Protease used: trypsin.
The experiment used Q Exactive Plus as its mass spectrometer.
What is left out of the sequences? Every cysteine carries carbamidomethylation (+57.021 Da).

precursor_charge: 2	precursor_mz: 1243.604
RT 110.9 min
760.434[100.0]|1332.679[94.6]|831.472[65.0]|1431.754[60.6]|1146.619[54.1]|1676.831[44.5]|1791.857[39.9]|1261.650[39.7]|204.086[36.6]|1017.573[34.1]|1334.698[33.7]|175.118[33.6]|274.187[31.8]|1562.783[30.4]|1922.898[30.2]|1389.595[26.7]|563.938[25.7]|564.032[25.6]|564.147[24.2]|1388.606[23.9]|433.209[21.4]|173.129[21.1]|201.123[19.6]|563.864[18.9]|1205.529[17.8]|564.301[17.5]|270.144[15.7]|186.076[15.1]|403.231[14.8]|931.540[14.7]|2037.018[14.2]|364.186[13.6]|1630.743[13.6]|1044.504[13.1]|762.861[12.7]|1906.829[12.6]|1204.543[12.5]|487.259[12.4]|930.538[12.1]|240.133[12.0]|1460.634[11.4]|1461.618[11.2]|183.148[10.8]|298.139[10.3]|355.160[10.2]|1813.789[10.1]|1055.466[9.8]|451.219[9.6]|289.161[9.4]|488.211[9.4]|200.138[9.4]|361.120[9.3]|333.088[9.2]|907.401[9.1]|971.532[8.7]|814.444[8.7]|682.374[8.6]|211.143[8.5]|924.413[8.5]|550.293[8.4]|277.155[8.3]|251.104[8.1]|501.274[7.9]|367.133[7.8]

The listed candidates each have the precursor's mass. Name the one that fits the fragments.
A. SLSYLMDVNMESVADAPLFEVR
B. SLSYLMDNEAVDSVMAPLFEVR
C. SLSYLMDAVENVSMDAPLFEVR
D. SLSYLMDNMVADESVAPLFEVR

(D)
Matched b and y ions by option: 13 for A, 14 for B, 12 for C and 21 for D.

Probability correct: 99%
Peak annotations: y1 = 175.118; y2 = 274.187; y3 = 403.231; y4 = 550.293; y6 = 760.434; y7 = 831.472; y8 = 930.538; y9 = 1017.573; y10 = 1146.619; y11 = 1261.650; y12 = 1332.679; y13 = 1431.754; y14 = 1562.783; y15 = 1676.831; y16 = 1791.857; y17 = 1922.898; b2 = 201.123; b4 = 451.219; b5 = 564.301; b8 = 924.413; b9 = 1055.466; y7-NH3 = 814.444; b3-H2O = 270.144; b4-H2O = 433.209; a2 = 173.129; int(PL-CO) = 183.148; int(PL) = 211.143; int(SY) = 251.104; int(YL) = 277.155; int(MDN) = 361.120; int(LSY) = 364.186